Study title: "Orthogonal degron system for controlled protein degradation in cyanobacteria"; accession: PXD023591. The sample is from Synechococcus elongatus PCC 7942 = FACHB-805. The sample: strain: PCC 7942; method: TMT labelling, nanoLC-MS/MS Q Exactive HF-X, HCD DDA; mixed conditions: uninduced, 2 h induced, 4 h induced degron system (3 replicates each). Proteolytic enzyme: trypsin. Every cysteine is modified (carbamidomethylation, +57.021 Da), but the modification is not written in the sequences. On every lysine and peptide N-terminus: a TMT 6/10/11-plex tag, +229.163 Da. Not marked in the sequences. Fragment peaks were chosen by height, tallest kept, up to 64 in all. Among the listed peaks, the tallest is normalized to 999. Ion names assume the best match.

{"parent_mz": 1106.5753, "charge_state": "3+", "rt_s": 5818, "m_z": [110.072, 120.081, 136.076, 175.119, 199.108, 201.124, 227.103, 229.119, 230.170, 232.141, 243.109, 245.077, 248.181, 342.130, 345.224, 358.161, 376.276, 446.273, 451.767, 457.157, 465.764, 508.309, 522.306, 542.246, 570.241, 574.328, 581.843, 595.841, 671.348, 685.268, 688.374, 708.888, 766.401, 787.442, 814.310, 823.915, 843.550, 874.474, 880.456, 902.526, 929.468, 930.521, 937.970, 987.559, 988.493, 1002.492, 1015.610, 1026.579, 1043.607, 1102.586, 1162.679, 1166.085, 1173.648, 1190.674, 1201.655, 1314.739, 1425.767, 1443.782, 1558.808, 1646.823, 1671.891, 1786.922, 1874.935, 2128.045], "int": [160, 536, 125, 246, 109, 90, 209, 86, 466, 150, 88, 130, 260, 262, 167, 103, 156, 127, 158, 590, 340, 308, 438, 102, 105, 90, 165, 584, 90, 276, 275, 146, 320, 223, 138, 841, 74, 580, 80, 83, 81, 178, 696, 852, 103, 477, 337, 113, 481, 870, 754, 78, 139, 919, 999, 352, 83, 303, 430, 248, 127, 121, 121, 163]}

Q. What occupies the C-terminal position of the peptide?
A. Residue: arginine (R).

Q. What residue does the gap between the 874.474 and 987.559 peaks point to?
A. Peak-to-peak difference 113.085; matches leucine or isoleucine (L/I), residue mass 113.084.

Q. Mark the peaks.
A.
175.119,y(1) +R
232.141,y(2) +G
345.224,y(3) +L
446.273,y(4) +T
574.328,y(5) +Q
688.374,y(6) +N
787.442,y(7) +V
874.474,y(8) +S
987.559,y(9) +L
1102.586,y(10) +D
1201.655,y(11) +V
1314.739,y(12) +I
1443.782,y(13) +E
1558.808,y(14) +D
1671.891,y(15) +I
1786.922,y(16) +D
2128.045,y(19) +PED
930.521,b(6)
465.764,b(6)++
1043.607,b(7) +L
522.306,b(7)++
1190.674,b(8) +F
595.841,b(8)++
708.888,b(10)++ +PE
766.401,b(11)++ +D
1646.823,b(12) +D
823.915,b(12)++
880.456,b(13)++ +I
1874.935,b(14) +D
937.970,b(14)++
1002.492,b(15)++ +E
1166.085,b(18)++ +IVD
671.348,y(6)-NH3
1425.767,y(13)-H2O
1026.579,b(7)-NH3
1173.648,b(8)-NH3
902.526,a(6)
1015.610,a(7)
1162.679,a(8)
199.108,int(PE-CO)
201.124,int(SL)
227.103,int(PE)
229.119,int(DI)
243.109,int(NQ)
245.077,int(ED)
342.130,int(PED)
358.161,int(IDE)
457.157,int(PEDD)
570.241,int(PEDDI)
685.268,int(PEDDID)
120.081,imm F
230.170,tag ion

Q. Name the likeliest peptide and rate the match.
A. IRETNSLFPEDDIDEIVDLSVNQTLGR (prob. 99%)

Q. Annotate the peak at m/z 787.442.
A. The peak at m/z 787.442 comes from y(7), that is, the last 7 residues (VNQTLGR), charge 1+.